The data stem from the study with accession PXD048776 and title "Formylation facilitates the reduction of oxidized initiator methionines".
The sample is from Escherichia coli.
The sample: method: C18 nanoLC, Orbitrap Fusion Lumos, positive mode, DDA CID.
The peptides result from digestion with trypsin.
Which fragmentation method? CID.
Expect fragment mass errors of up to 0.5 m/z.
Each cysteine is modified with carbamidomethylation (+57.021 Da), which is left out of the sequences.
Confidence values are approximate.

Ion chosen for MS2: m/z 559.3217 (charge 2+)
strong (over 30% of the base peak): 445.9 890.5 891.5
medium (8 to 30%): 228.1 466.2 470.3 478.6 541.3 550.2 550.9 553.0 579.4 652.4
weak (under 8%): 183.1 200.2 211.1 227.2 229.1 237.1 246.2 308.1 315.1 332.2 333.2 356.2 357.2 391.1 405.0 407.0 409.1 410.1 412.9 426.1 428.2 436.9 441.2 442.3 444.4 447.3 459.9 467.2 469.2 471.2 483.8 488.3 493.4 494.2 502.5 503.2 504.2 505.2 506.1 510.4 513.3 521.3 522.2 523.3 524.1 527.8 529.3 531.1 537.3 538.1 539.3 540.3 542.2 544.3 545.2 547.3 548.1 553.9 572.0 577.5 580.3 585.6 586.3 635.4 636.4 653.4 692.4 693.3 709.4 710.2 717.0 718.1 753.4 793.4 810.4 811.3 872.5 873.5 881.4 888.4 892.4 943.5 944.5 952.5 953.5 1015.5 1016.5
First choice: LNPTLLGYAR
Confidence: 99%
Other contenders: none
Mods: none; Molecular formula: C51H84N14O14; Theoretical neutral mass: 1116.6291 Da; Explained intensity: 60%; Bond coverage: 6 of 9; From protein: Putative oxidoreductase YgfK (ygfK, Q8XD75); Residues: 255-264; Species: Escherichia coli; Precursor neutral mass: 1116.629 Da; Order taken from the database: L1-N2, T4-L5, A9-R10
Interpreted peaks: 246.2 y2, 466.2 y4, 579.4 y5, 793.4 y7, 890.5 y8, 445.9 y8++, 228.1 b2, 539.3 b5, 652.4 b6, 709.4 b7, 211.1 b2-NH3, 308.1 b3-NH3, 521.3 b5-H2O, 522.2 b5-NH3, 635.4 b6-NH3, 550.2 precursor-H2O++, 467.2 y4 13C, 540.3 b5 13C, 580.3 y5 13C, 636.4 b6-NH3 13C, 653.4 b6 13C, 710.2 b7 13C, 891.5 y8 13C